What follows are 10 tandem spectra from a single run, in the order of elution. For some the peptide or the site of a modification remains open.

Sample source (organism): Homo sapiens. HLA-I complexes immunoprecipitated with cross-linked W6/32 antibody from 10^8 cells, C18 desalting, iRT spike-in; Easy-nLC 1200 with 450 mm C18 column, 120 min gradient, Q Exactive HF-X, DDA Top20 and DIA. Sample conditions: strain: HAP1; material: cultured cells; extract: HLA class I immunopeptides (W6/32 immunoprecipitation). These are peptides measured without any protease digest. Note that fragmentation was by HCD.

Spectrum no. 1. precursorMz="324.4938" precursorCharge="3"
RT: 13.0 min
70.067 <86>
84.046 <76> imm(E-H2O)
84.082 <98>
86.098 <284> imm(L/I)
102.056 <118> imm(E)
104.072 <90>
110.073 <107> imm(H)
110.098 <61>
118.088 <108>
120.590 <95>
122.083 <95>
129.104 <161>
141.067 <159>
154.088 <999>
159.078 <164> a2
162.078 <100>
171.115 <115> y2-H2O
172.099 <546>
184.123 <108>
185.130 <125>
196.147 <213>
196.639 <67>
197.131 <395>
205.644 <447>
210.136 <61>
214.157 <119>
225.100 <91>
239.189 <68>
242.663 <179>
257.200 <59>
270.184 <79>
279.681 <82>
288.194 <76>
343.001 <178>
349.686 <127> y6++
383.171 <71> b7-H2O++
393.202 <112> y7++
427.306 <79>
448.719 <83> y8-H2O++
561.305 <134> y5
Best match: GESHSREGL
Reliability: strong

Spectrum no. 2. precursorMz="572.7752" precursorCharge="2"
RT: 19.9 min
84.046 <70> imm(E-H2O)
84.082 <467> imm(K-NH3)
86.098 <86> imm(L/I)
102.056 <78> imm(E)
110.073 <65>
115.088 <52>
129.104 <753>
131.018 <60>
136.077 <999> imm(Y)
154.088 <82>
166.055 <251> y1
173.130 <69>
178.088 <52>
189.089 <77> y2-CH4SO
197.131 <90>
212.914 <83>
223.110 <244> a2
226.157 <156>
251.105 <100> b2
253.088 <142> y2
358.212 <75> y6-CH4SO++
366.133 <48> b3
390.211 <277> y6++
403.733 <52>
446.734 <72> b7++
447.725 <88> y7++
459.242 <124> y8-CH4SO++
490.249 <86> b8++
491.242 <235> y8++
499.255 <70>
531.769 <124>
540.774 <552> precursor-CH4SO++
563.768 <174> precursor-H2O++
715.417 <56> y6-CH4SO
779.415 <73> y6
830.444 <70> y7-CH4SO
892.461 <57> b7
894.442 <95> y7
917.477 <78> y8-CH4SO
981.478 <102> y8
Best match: YSDLRKESM(+15.99)
Reliability: very strong

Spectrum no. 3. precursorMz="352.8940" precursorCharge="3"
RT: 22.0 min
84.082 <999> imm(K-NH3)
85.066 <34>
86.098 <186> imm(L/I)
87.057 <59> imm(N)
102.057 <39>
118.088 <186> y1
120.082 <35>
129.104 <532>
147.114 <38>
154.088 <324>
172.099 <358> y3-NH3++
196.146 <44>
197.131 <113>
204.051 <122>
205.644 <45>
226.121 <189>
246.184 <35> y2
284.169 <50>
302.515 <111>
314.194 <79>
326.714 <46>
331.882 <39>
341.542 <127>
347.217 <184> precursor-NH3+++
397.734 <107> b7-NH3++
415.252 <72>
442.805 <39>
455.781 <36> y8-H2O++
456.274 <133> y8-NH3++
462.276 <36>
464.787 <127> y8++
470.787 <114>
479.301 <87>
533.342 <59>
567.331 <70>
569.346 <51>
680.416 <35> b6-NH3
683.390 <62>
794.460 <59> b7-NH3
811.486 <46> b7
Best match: KLLDARNKV
Reliability: moderate
Other possibilities: RADLINKKV (very weak)

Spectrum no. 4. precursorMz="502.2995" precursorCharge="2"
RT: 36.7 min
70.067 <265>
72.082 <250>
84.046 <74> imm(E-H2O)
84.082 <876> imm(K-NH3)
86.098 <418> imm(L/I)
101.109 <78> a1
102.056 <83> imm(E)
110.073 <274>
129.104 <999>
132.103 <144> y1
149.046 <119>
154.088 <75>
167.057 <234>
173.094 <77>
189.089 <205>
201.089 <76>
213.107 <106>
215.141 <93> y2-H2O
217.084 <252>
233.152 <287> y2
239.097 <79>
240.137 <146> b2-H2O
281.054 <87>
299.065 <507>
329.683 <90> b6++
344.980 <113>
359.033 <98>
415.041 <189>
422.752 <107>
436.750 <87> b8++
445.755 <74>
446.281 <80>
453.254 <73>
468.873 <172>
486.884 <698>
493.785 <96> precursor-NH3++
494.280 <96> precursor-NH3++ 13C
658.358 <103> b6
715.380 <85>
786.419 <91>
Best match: KENASKLTL
Reliability: strong

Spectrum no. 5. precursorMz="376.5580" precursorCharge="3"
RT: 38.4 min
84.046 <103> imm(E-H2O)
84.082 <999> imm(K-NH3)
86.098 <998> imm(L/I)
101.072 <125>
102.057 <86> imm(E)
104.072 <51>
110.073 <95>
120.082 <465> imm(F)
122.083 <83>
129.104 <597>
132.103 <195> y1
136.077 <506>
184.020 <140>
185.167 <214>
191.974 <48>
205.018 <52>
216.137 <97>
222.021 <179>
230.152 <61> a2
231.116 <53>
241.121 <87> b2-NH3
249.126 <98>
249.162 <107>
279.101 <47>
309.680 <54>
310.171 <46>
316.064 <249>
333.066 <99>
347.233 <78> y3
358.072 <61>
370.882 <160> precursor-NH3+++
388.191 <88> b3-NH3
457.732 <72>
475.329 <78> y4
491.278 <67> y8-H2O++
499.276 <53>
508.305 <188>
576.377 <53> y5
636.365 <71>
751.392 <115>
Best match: KEFFTKSKL
Reliability: very strong

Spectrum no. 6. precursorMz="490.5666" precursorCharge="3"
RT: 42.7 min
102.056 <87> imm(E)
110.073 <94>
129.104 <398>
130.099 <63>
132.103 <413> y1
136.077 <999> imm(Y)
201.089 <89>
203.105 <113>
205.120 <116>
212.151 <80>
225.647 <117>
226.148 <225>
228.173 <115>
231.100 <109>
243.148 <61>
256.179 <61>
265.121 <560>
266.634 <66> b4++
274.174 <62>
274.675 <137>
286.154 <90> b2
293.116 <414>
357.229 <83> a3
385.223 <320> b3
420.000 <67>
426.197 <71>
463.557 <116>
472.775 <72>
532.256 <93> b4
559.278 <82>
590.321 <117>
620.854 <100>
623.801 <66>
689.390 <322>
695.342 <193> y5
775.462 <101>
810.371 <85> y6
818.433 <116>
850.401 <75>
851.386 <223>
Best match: REVM(+15.99)QDYRDEL
Reliability: very strong

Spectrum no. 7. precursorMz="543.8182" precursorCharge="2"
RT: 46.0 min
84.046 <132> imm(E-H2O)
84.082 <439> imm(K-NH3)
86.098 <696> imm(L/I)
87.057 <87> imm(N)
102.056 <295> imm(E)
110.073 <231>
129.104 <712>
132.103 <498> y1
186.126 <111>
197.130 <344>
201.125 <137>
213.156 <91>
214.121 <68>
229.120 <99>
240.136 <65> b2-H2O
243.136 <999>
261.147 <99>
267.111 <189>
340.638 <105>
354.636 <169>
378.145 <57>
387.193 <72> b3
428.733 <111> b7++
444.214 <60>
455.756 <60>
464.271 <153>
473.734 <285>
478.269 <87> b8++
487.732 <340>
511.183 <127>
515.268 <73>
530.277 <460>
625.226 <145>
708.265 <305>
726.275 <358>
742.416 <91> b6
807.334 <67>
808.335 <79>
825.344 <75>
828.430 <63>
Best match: KEENLKNVL
Reliability: very strong

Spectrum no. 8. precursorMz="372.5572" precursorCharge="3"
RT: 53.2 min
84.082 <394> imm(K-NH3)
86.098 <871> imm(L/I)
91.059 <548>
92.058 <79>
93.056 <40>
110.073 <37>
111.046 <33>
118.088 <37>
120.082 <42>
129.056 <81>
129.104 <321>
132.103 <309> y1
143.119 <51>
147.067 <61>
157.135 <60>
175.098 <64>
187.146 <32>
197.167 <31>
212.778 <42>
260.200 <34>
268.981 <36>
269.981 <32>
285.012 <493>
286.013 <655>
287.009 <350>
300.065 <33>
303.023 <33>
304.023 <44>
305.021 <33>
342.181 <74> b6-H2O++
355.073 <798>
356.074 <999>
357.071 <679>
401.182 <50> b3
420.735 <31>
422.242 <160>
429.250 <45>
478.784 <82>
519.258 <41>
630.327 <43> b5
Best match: REDTKAAVLL
Reliability: strong

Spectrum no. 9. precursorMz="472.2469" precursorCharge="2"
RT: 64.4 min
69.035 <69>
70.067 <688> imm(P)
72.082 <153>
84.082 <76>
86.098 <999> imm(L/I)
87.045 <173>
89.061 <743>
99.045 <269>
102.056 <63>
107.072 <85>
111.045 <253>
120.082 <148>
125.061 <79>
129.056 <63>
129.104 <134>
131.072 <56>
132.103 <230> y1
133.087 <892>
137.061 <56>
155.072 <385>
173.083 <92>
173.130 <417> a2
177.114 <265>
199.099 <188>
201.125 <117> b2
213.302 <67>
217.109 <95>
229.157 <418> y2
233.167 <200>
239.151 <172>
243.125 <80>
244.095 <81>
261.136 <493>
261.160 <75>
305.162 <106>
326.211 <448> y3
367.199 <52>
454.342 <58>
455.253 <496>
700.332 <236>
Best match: SLDQSSPPL
Reliability: very strong

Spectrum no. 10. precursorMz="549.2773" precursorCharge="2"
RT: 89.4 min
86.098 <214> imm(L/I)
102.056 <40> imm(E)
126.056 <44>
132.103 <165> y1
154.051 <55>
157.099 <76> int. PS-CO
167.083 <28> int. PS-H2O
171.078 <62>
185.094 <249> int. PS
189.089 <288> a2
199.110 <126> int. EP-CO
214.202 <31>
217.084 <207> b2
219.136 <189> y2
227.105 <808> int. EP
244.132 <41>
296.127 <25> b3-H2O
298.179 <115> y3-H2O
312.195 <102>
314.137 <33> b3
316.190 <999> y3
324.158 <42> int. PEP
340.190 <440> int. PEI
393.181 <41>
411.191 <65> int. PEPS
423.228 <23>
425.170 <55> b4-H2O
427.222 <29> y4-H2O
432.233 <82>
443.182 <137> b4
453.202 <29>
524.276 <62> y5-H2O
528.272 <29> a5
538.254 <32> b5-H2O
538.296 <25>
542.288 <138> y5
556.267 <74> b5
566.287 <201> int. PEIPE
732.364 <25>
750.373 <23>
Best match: SEPEIPEPSL
Reliability: very strong